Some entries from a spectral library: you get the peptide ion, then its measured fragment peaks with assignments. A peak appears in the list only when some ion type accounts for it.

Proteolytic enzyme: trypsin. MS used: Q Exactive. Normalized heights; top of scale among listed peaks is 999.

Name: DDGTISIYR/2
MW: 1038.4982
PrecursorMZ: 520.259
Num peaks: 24
112.0876 27 imm(R-NH3)
136.0762 216 imm(Y)
141.0657 35 GT-H2O internal
158.0930 86 y1-NH3
159.0774 97 GT internal
173.1288 155 IS-CO internal
175.1195 340 y1
201.1240 92 IS internal
203.0669 274 a2
231.0620 439 b2
270.0722 27 b3-H2O
288.0836 136 b3
321.1571 318 y2-NH3
338.1825 131 y2
371.1214 147 b4-H2O
389.1306 43 b4
451.2674 122 y3
538.3000 999 y4
633.3752 31 y5-H2O
634.3568 19 y5-NH3
651.3843 574 y5
752.4303 117 y6
791.4398 86 y7-H2O
809.4572 355 y7
Estimated probability: 99%

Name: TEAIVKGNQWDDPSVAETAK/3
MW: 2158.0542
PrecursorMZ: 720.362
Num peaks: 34
101.0713 138 imm(Q)
102.0559 127 imm(E)
129.1027 604 y1-H2O
130.0866 90 y1-NH3
147.1130 177 y1
157.0973 35 PS-CO internal
157.1341 129 AI-CO internal
159.0919 490 imm(W)
167.0820 66 PS-H2O internal
185.0921 225 PS internal
185.1286 169 AI internal
201.0876 40 EA internal
203.1035 999 a2
213.0873 61 b2-H2O
218.1506 145 y2
228.1709 105 VK internal
231.0981 866 b2
266.1503 76 PSV-H2O internal
284.1233 64 b3-H2O
284.1605 38 PSV internal
302.1354 521 b3
319.1984 229 y3
387.2269 35 a4
415.2189 93 b4
448.2376 90 y4
484.2408 37 PSVAE internal
519.2800 255 y5
618.3451 95 y6
705.3774 119 y7
784.4198 40 y8-H2O
802.4333 795 y8
917.4597 108 y9
941.4997 51 b9
1032.4869 187 y10
Estimated probability: 99%

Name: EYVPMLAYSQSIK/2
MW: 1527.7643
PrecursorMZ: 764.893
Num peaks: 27
101.0718 52 imm(Q)
102.0557 25 a1
104.0533 22 imm(M)
129.1025 211 y1-H2O
130.0866 63 y1-NH3
136.0760 541 imm(Y)
147.1134 127 y1
169.1339 22 VP-CO internal
185.1281 25 LA internal
197.1278 30 VP internal
201.1063 313 PM-CO internal
216.0984 34 SQ internal
229.1010 347 PM internal
260.1967 29 y2
265.1191 999 a2
275.1038 138 b2-H2O
293.1140 490 b2
342.1849 147 PML internal
347.2295 50 y3
413.2216 103 PMLA internal
562.3203 155 y5
725.3799 207 y6
796.4227 272 y7
909.4984 230 y8
1040.5371 92 y9
1119.5784 102 y10-H2O
1137.6086 220 y10
Estimated probability: 99%

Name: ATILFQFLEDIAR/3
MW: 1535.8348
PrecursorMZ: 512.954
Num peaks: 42
101.0716 86 imm(Q)
102.0556 40 imm(E)
112.0874 18 imm(R-NH3)
120.0812 999 imm(F)
145.0974 108 a2
155.0816 28 b2-H2O
158.0926 77 y1-NH3
173.0924 71 b2
175.1194 326 y1
185.1292 23 IA internal
187.1448 30 TI-CO internal
199.1803 60 IL-CO internal
215.1389 57 TI internal
227.1757 58 IL internal
229.1313 103 y2-NH3
233.1654 142 LF-CO internal
243.1340 14 LE internal
245.0768 49 ED internal
246.1573 126 y2
248.1392 13 FQ-CO internal
261.1608 114 LF internal
268.1661 262 b3-H2O
276.1355 156 FQ internal
286.1766 77 b3
328.2235 13 TIL internal
340.1492 13 LED-H2O internal
358.1606 43 LED internal
359.2405 375 y3
371.2676 20 a4
374.2443 19 ILF internal
389.2193 33 LFQ internal
399.2603 47 b4
423.2023 14 FQF internal
474.2681 227 y4
528.3187 22 b5-H2O
585.3022 69 y5-H2O
603.3116 548 y5
716.3951 308 y6
863.4658 245 y7
974.4904 60 y8-NH3
991.5237 28 y8
1138.5916 21 y9
Estimated probability: 99%